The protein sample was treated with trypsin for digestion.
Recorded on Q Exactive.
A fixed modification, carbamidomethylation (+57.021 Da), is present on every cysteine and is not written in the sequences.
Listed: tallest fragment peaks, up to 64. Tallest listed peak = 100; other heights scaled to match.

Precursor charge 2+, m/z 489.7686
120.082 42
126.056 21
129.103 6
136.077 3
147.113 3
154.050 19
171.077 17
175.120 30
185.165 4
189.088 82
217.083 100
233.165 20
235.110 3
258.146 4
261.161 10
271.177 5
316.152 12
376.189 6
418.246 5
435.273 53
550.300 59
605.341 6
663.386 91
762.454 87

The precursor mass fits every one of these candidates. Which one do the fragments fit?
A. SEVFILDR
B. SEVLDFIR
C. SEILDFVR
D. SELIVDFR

B: SEVLDFIR. b and y ions matched: 5 for A, 7 for B, 3 for C and 3 for D.

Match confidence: 99%
Fragment annotation: 120.082 = immonium F, 175.120 = y1, 189.088 = a2, 217.083 = b2, 233.165 = int. FI-CO, 261.161 = int. FI, 271.177 = y2-NH3, 316.152 = b3, 376.189 = int. LDF, 418.246 = y3-NH3, 435.273 = y3, 550.300 = y4, 663.386 = y5, 762.454 = y6